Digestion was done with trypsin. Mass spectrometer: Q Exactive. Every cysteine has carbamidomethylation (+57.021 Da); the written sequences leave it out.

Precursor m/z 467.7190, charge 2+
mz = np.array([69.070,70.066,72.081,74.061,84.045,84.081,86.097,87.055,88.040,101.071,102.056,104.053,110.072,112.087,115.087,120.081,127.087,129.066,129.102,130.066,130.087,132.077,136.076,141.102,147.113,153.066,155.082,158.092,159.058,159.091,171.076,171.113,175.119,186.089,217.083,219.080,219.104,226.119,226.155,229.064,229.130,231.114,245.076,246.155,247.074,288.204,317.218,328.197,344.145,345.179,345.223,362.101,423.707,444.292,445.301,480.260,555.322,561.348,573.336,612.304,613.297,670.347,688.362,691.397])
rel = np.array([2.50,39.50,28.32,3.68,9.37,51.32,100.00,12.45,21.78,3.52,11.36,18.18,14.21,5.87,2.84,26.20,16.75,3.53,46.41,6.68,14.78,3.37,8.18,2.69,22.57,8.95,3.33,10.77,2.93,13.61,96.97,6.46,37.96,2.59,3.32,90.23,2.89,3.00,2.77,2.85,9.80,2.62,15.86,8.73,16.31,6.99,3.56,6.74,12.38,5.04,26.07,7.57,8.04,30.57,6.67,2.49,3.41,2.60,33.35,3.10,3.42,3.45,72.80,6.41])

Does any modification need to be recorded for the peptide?
None to report.

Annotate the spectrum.
y1+ +R	175.119
y2+ +A	246.155
y3+ +V	345.223
y4+ +V	444.292
y5+ +E	573.336
y6+ +D	688.362
b2+ +DM	247.074
b3+ +D	362.101
y1-NH3+	158.092
y2-NH3+	229.130
y3-NH3+	328.197
y5-H2O+	555.322
y6-H2O+	670.347
b2-H2O+	229.064
a1+	88.040
a2+	219.080
int(VA)	171.113
int(DE-CO)	217.083
int(DE)	245.076
int(DEV)	344.145
imm V	72.081
imm E-H2O	84.045
imm E	102.056
imm M	104.053
imm R-NH3	112.087

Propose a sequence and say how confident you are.
DMDEVVAR (confidence 99%)

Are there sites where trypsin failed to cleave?
Missed cleavages: none.